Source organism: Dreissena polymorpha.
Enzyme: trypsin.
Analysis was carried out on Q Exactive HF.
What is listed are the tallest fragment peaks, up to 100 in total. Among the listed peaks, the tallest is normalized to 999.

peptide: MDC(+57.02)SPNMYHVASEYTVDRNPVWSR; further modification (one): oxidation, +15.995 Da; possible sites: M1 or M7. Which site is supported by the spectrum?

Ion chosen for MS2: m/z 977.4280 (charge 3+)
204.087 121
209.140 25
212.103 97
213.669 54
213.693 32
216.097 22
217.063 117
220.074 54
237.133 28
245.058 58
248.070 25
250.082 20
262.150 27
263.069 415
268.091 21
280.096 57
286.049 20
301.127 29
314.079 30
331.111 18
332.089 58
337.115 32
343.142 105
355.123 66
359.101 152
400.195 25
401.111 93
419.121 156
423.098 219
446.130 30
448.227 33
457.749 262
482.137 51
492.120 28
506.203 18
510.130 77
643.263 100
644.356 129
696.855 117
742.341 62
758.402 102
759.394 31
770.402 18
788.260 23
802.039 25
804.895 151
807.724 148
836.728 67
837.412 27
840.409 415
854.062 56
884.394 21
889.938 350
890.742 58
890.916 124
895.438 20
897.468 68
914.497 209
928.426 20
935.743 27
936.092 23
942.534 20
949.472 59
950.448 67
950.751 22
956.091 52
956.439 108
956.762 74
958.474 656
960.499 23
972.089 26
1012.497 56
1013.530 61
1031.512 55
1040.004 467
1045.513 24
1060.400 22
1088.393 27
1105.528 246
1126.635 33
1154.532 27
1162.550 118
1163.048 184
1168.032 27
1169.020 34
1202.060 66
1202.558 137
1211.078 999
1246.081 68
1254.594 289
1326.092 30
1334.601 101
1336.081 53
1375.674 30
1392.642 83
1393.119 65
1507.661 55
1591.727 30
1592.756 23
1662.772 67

Modification at M1 explains b2 at 263.069, y20²⁺ at 1211.078 and y21²⁺ at 1254.594; modification at M7 does not. The peptide is M(+15.99)DC(+57.02)SPNMYHVASEYTVDRNPVWSR; the site is M1.

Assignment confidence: 0.99
Identified fragments: 262.150 [y2] | 448.227 [y3] | 644.356 [y5] | 758.402 [y6] | 914.497 [y7] | 457.749 [y7²⁺] | 696.855 [y11²⁺] | 804.895 [y13²⁺] | 840.409 [y14²⁺] | 889.938 [y15²⁺] | 958.474 [y16²⁺] | 1040.004 [y17²⁺] | 1105.528 [y18²⁺] | 1162.550 [y19²⁺] | 1211.078 [y20²⁺] | 1254.594 [y21²⁺] | 836.728 [y21³⁺] | 1334.601 [y22²⁺] | 263.069 [b2] | 423.098 [b3] | 510.130 [b4] | 897.468 [y7-NH3] | 1012.497 [y8-NH3] | 1375.674 [y11-NH3] | 1591.727 [y13-NH3] | 1662.772 [y14-NH3] | 949.472 [y16-H2O²⁺] | 1202.060 [y20-H2O²⁺] | 1202.558 [y20-NH3²⁺] | 1246.081 [y21-NH3²⁺] | 1326.092 [y22-NH3²⁺] | 245.058 [b2-H2O] | 359.101 [b3-CH4SO] | 492.120 [b4-H2O] | 1088.393 [b9-CH4SO] | 482.137 [a4] | 956.091 [precursor-CH4SO³⁺] | 209.140 [internal-HV-CO] | 212.103 [internal-PN] | 220.074 [internal-C(+57.02)S-CO] | 237.133 [internal-HV] | 248.070 [internal-C(+57.02)S] | 301.127 [internal-YH] | 343.142 [internal-PNM] | 400.195 [internal-YHV] | 506.203 [internal-PNMY] | 643.263 [internal-PNMYH] | 1163.048 [y19²⁺ isotope]